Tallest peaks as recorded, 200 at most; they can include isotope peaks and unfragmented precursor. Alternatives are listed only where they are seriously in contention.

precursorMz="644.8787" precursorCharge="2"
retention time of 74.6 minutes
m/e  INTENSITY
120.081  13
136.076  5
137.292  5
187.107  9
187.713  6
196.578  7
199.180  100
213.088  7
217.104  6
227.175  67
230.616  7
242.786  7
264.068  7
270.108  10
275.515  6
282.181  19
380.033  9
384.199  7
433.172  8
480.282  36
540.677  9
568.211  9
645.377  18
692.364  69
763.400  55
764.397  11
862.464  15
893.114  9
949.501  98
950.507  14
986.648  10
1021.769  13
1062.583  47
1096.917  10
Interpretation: LLISVAPDGYLK
Reliability: 99%
Alternatives: -
Modified residues: none | Elemental formula: C61H101N13O17 | Theoretical neutral mass: 1287.7438 Da | Cleavages seen: 6 of 11 | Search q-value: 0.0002 | Taxon: Candidatus Thiodictyon | Neutral mass: 1287.743 Da | Order taken from the database: P7-D8, G9-K12
Peaks accounted for: 480.282 is y4, 692.364 is y6, 763.400 is y7, 862.464 is y8, 949.501 is y9, 1062.583 is y10, 227.175 is b2, 199.180 is a2, 187.107 is SV internal, 213.088 is PD internal, 270.108 is PDG internal, 433.172 is PDGY internal, 136.076 is immonium Y, 764.397 is y7 isotope, 950.507 is y9 isotope

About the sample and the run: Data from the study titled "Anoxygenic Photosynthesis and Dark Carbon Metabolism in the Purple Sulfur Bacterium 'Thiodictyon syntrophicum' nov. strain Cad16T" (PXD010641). Species sampled: Candidatus Thiodictyon syntrophicum str. Cad16. Cell pellets lysed in sodium deoxycholate, sonicated, digested with iST kit; nanoLC C18 column, Q Exactive DDA, label-free quantification with MaxQuant. Sample conditions: strain: Cad16T; genome: GCA_002813775.1; material: cells from in situ dialysis bag culture; medium: autotrophic Pfennig's medium II; setting: Lake Cadagno chemocline, in situ. Digestion was done with trypsin. Acquisition details: instrument Q Exactive, fragmentation HCD.